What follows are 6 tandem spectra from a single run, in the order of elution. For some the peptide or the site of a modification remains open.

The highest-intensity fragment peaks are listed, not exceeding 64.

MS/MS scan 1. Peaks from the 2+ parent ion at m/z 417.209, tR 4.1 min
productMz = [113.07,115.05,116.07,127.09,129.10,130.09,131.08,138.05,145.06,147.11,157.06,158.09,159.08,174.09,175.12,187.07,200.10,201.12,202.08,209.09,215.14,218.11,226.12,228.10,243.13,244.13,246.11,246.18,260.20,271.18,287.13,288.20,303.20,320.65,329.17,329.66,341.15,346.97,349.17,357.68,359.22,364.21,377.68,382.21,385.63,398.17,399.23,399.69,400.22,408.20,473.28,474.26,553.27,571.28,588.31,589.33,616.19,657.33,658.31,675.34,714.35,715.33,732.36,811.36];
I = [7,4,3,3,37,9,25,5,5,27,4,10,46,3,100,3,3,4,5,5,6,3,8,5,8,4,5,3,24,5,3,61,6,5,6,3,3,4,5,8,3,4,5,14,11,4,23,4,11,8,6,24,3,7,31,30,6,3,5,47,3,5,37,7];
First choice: TGSNGEIR
Certainty: 90%
Other contenders: n/a
Matched peaks:
- 175.12: y1
- 288.20: y2
- 588.31: y5
- 675.34: y6
- 732.36: y7
- 159.08: b2
- 246.11: b3
- 158.09: y1-NH3
- 271.18: y2-NH3
- 399.23: y3-H2O
- 400.22: y3-NH3
- 571.28: y5-NH3
- 657.33: y6-H2O
- 658.31: y6-NH3
- 329.17: y6-H2O++
- 329.66: y6-NH3++
- 714.35: y7-H2O
- 715.33: y7-NH3
- 357.68: y7-H2O++
- 228.10: b3-H2O
- 131.08: a2
- 218.11: a3
- 408.20: precursor-H2O++
- 145.06: internal GS
- 174.09: internal SN-CO
- 187.07: internal GE
- 202.08: internal SN
- 215.14: internal EI-CO
- 243.13: internal EI

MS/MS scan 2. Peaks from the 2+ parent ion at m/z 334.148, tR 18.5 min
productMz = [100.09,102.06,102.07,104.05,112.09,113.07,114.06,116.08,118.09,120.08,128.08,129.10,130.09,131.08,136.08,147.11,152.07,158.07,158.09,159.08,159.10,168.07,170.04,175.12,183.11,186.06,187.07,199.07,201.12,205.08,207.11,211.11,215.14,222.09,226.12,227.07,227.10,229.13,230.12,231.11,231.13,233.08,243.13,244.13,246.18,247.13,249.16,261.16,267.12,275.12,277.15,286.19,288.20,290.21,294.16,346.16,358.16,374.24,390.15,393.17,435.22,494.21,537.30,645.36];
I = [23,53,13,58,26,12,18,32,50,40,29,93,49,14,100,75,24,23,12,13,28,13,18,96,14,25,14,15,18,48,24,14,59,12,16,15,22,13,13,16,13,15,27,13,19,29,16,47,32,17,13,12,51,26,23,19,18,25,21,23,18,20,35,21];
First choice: no reliable match

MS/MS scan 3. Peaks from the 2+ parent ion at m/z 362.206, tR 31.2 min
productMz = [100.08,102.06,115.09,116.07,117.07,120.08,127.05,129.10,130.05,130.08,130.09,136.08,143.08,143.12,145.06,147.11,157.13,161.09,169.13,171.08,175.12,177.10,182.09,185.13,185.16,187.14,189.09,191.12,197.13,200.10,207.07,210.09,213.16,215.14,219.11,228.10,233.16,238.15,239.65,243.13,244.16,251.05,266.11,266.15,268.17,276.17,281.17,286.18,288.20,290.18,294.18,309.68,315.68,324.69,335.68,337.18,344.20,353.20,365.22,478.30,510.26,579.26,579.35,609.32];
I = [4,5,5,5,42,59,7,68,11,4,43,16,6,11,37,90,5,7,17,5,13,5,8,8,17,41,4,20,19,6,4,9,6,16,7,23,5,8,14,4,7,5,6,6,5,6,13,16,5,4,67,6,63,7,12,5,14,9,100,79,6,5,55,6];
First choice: GSTLAFK
Certainty: 80%
Other contenders: something unlisted (confidence 20%)
Matched peaks:
- 147.11: y1
- 294.18: y2
- 365.22: y3
- 478.30: y4
- 239.65: y4++
- 579.35: y5
- 290.18: y5++
- 145.06: b2
- 129.10: y1-H2O
- 130.09: y1-NH3
- 276.17: y2-H2O
- 281.17: y5-H2O++
- 324.69: y6-H2O++
- 127.05: b2-H2O
- 228.10: b3-H2O
- 117.07: a2
- 353.20: precursor-H2O++
- 157.13: internal LA-CO
- 161.09: internal ST-CO
- 171.08: internal ST-H2O
- 185.13: internal LA
- 187.14: internal TL-CO
- 189.09: internal ST
- 191.12: internal AF-CO
- 197.13: internal TL-H2O
- 215.14: internal TL
- 219.11: internal AF
- 268.17: internal TLA-H2O
- 286.18: internal TLA
- 120.08: imm(F)

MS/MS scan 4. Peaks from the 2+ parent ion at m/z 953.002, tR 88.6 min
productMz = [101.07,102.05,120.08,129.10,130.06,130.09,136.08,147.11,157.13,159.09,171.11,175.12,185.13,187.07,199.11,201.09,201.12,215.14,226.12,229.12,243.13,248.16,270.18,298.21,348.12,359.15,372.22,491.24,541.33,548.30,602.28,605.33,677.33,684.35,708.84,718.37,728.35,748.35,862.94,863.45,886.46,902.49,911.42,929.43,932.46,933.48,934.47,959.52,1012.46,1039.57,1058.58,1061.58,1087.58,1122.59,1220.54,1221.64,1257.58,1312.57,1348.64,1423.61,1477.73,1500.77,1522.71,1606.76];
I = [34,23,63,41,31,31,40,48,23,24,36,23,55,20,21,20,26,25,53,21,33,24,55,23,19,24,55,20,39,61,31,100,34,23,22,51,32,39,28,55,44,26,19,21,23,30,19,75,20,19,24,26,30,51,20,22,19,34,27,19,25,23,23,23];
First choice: VGLLDADVYGPSIPTLM[+15.9949]K
Certainty: 90%
Other contenders: n/a
Matched peaks:
- 147.11: y1
- 605.33: y5
- 902.49: y8
- 959.52: y9
- 1122.59: y10
- 1221.64: y11
- 270.18: b3
- 684.35: b7
- 130.09: y1-NH3
- 491.24: y4-NH3
- 541.33: y5-CH4SO
- 1058.58: y10-CH4SO
- 129.10: a2
- 136.08: imm(Y)

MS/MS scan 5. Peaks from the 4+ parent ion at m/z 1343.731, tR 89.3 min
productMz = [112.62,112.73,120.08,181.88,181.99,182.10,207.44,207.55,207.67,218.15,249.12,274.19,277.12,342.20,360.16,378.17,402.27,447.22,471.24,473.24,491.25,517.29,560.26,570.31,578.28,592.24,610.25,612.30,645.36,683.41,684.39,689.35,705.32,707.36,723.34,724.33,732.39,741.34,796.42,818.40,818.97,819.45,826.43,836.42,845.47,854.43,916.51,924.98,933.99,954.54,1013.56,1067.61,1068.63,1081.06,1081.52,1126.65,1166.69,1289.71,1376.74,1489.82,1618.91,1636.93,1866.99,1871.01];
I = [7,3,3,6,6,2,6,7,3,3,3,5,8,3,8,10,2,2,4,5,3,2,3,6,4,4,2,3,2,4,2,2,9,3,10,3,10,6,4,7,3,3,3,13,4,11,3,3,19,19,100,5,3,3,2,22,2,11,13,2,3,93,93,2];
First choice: no peptide assigned

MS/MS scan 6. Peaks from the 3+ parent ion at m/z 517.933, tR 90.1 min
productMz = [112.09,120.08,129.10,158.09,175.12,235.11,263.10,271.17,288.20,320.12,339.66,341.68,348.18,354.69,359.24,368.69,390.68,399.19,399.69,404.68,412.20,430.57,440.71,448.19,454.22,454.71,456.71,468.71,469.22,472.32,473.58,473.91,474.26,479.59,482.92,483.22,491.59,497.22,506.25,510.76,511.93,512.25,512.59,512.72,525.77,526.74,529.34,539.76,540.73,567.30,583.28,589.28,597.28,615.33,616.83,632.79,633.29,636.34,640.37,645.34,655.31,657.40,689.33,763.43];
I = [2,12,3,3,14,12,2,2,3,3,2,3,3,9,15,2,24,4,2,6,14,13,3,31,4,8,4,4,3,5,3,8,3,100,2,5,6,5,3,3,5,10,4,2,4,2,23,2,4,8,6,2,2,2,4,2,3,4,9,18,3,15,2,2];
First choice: TM[+15.9949]RRSC[+57.0215]SLQQIR
Certainty: 60%
Other contenders: something unlisted (confidence 40%)
Matched peaks:
- 175.12: y1
- 288.20: y2
- 657.40: y5
- 404.68: b6++
- 448.19: b7++
- 632.79: b10++
- 158.09: y1-NH3
- 271.17: y2-NH3
- 640.37: y5-NH3
- 511.93: precursor-H2O+++
- 512.25: precursor-NH3+++
- 112.09: imm(R-NH3)
- 633.29: b10++ iso1

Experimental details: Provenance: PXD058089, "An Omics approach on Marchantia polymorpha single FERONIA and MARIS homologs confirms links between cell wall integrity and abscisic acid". The specimen is from Marchantia polymorpha. The sample: run type: fraction series; material: thallus with rhizoids; pooled conditions: Tak-1, Tak-2, Mpfer-1, Mpmri-1; extract: strong cation exchange fractionation; fraction: SCX fraction 5. Protease: trypsin. Recorded with HCD fragmentation (instrument: Q Exactive Plus).